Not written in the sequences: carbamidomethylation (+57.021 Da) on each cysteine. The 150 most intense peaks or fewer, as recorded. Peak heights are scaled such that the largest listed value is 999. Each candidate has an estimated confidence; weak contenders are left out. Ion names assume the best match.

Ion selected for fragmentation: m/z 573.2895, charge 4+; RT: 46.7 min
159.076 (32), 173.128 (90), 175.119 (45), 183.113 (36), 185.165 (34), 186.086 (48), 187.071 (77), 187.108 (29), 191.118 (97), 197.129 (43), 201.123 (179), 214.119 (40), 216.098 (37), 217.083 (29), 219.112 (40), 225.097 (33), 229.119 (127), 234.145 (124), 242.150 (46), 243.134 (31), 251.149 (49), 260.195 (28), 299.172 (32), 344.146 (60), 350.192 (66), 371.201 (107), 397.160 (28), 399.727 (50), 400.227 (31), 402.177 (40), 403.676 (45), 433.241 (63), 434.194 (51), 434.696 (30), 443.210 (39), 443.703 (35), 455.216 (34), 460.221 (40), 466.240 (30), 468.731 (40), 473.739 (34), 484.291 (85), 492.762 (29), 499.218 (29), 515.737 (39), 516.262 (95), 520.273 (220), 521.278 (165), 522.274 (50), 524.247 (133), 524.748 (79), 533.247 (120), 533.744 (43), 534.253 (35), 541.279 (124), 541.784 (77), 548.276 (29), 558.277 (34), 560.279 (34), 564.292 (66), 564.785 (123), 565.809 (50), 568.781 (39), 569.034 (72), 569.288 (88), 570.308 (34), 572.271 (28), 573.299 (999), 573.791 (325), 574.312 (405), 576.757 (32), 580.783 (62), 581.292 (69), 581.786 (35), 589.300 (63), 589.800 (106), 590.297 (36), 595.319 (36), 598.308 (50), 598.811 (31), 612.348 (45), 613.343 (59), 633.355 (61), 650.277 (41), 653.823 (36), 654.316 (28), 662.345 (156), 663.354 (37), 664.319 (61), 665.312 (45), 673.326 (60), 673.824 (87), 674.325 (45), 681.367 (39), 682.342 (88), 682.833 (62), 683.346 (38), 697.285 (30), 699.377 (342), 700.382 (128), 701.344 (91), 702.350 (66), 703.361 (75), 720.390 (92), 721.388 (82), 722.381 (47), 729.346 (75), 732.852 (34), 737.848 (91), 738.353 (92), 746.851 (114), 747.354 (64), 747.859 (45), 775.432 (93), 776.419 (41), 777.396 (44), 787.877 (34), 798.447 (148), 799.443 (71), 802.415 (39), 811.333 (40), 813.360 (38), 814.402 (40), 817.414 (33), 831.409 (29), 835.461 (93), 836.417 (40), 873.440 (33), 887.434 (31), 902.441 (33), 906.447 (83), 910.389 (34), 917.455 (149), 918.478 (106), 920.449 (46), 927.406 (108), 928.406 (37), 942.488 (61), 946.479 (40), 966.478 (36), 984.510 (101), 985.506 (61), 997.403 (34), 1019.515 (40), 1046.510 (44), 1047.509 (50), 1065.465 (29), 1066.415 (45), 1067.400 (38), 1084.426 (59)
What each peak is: 234.145 y2, 371.201 y3, 484.291 y4, 612.348 y5, 699.377 y6, 350.192 y6++, 798.447 y7, 399.727 y7++, 984.510 y9, 492.762 y9++, 533.247 b9++, 589.800 b10++, 653.823 b11++, 682.342 b12++, 455.216 b12+++, 746.851 b13++, 560.279 b15+++, 595.319 y5-NH3, 681.367 y6-H2O, 548.276 y10-NH3++, 403.676 b7-H2O++, 460.221 b8-H2O++, 524.247 b9-H2O++, 580.783 b10-H2O++, 581.292 b10-NH3++, 673.326 b12-H2O++, 673.824 b12-NH3++, 737.848 b13-H2O++, 738.353 b13-NH3++, 787.877 b14-NH3++, 217.083 a2, 568.781 precursor-H2O++++, 569.034 precursor-NH3++++, 299.172 internal GLQ, 466.240 internal SQLH, 400.227 y7++ iso1, 524.748 b9-H2O++ iso1, 533.744 b9++ iso1, 569.288 precursor-NH3++++ iso1, 590.297 b10++ iso1, 674.325 b12-NH3++ iso1, 700.382 y6 iso1, 747.354 b13++ iso1, 747.859 b13++ iso2, 985.506 y9 iso1
Likeliest peptide: EDKEQHGLQLQGEVSQLHSK 0.99
Modifications: none
Formula: C96H156N30O35
Calculated monoisotopic mass: 2289.1349 Da
Precursor mass error: -2.6 ppm
Intensity explained: 30%
Backbone bonds with an ion: 10 of 19
Measured neutral mass: 2289.129 Da
Residues the ladder does not order: E1-Q9, S19-K20
Likely also present: VEDVEALDQK, charge 2, m/z 573.28; its peaks: 229.119 b2, 344.146 b3, 443.210 b4, 703.361 y6, 917.455 y8

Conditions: organism=Cricetulus griseus. Conditions of this sample: strain: CHO-K1 (monoclonal antibody producing); material: cells; medium: SFM-II; treatment: 37 °C (no shift). Proteolytic enzyme: trypsin. Instrument: Orbitrap Eclipse; fragmentation: HCD.